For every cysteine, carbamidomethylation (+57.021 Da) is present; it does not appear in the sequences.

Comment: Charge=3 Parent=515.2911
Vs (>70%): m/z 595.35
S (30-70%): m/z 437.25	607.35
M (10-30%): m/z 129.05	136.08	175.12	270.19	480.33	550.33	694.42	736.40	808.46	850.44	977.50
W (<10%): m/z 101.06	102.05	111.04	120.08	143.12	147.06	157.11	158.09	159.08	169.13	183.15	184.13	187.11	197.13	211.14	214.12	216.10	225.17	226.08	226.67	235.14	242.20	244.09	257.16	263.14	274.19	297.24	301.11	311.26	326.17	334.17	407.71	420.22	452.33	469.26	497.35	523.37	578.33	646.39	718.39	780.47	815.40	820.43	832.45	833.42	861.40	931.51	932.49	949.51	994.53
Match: RIPLDVNEGIYVR
Estimated probability: 99%
Modifications: none; Molecular formula: C69H114N20O20; Intensity explained: 84%; Backbone bonds with an ion: 11 of 12; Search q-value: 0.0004; Protein: Major vault protein beta (mvpB, P54659); Species: Dictyostelium discoideum; Measured neutral mass: 1542.851 Da
Interpreted peaks: 102.05 [imm. E], 136.08 [imm. Y], 157.11 [y1-H2O], 158.09 [y1-NH3], 175.12 [y1], 183.15 [internal IP-CO], 184.13 [b3^2+], 211.14 [internal IP], 214.12 [internal VN], 216.10 [internal NE-CO], 226.08 [internal NE-H2O], 235.14 [internal YV-CO], 242.20 [a2], 244.09 [internal NE], 257.16 [y2-NH3], 263.14 [internal YV], 270.19 [b2], 274.19 [y2], 301.11 [internal NEG], 326.17 [internal PLD], 334.17 [internal GIY], 420.22 [y3-NH3], 437.25 [y3], 452.33 [a4], 469.26 [b8^2+], 480.33 [b4], 550.33 [y4], 578.33 [b5-NH3], 595.35 [b5], 607.35 [y5], 694.42 [b6], 718.39 [y6-H2O], 736.40 [y6], 780.47 [a7], 808.46 [b7], 833.42 [y7-NH3], 850.44 [y7], 932.49 [y8-NH3], 949.51 [y8], 977.50 [b9-NH3], 994.53 [b9]

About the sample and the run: Species listed for the study: Dictyostelium discoideum and Salmonella enterica subsp. enterica serovar Typhimurium str. 14028S. Experimental condition: fraction: gel slice 3. enzyme=trypsin. Instrument: Q Exactive, HCD.